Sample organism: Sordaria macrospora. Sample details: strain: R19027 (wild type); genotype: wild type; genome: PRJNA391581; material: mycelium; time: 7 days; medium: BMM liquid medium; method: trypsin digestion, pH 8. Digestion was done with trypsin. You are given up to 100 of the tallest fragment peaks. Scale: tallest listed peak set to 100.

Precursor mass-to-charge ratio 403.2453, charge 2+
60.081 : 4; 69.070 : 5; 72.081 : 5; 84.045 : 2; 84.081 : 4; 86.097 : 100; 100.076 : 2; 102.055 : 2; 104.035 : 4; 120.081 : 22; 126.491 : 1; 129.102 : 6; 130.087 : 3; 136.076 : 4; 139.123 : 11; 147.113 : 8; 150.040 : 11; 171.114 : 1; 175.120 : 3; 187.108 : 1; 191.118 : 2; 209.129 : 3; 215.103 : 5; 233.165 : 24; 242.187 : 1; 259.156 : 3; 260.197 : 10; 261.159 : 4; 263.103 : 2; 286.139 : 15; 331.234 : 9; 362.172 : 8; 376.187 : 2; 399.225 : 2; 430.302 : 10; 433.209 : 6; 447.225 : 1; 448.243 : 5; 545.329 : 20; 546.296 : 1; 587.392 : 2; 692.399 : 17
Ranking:
#1 IFDVALK, probability 99%
Modifications: none
Formula: C39H64N8O10
Theoretical neutral mass: 804.4745 Da
Error: +1.9 ppm
Matched intensity: 82%
Bond coverage: 6 of 6
Protein: Ribosomal protein YmL11, mitochondrial (SMACR_07335, A0A8S8ZH81)
Position in protein: 141-147
Protein's organism: Sordaria macrospora
Measured neutral mass: 804.476 Da
Assignments: 72.081: Imm-V, 84.081: Imm-K-NH3, 86.097: Imm-L/I, 120.081: Imm-F, 129.102: y1-H2O, 130.087: y1-NH3, 147.113: y1, 171.114: int VA, 187.108: int DV-CO, 215.103: int DV, 233.165: a2, 242.187: y2-H2O, 260.197: y2, 261.159: b2, 263.103: int FD, 286.139: int DVA, 331.234: y3, 362.172: int FDV, 376.187: b3, 399.225: int DVAL, 430.302: y4, 433.209: int FDVA, 545.329: y5, 546.296: b5, 692.399: y6